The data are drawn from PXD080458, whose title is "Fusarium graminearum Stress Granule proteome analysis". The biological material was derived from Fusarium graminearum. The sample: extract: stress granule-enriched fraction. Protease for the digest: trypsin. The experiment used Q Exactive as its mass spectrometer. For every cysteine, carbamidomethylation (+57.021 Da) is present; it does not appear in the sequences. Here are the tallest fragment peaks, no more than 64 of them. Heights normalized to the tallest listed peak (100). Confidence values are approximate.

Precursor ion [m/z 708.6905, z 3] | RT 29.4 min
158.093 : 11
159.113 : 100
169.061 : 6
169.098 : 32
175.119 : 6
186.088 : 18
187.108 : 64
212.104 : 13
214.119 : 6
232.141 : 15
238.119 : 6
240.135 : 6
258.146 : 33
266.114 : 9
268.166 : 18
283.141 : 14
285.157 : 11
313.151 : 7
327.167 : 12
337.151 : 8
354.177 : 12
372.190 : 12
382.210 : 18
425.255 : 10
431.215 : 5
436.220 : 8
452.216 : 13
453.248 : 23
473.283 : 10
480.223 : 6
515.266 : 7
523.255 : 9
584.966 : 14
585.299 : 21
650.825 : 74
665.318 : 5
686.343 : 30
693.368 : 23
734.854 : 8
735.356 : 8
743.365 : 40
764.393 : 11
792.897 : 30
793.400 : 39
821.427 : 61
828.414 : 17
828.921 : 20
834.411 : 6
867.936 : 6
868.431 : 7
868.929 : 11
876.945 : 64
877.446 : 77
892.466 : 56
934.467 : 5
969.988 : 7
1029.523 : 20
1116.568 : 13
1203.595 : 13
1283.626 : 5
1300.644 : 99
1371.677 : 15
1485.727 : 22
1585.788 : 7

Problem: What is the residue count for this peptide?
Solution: A total of 23 residues.

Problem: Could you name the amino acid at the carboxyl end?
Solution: That is arginine (R).

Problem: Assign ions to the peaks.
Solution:
175.119	y1 +R
232.141	y2 +G
473.283	y5 +GAI
693.368	y7 +GY
821.427	y9 +GA
892.466	y10 +A
1029.523	y11 +H
515.266	y11^2
1203.595	y13 +SS
1300.644	y14 +P
650.825	y14^2
1371.677	y15 +A
686.343	y15^2
1485.727	y16 +N
743.365	y16^2
792.897	y17^2 +V
828.414	y18^2 +A
876.945	y19^2 +P
187.108	b2 +SV
258.146	b3 +A
372.190	b4 +N
158.093	y1-NH3
1283.626	y14-NH3
734.854	y16-NH3^2
867.936	y19-H2O^2
868.431	y19-NH3^2
169.098	b2-H2O
240.135	b3-H2O
354.177	b4-H2O
452.216	b5-NH3
523.255	b6-NH3
159.113	a2
186.088	internal AN
212.104	internal NP
214.119	internal VN
268.166	internal PAV
283.141	internal ANP
285.157	internal VAN
382.210	internal VANP
453.248	internal PAVNA
480.223	internal PSSHA
735.356	y16-NH3^2+i
793.400	y17^2+i
828.921	y18^2+i
868.929	y19-NH3^2+i
877.446	y19^2+i

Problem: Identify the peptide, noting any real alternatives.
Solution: SVANPAVNAPSSHAGAGYGAIGR 99%

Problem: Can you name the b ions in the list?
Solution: b2, b3 and b4.

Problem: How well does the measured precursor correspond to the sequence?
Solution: Computed m/z 708.6909, giving -0.5 ppm error.

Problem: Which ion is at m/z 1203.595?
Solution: The ion y13 accounts for m/z 1203.595: the last 13 residues (SSHAGAGYGAIGR), charge 1+.

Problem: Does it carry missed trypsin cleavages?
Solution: No missed cleavages.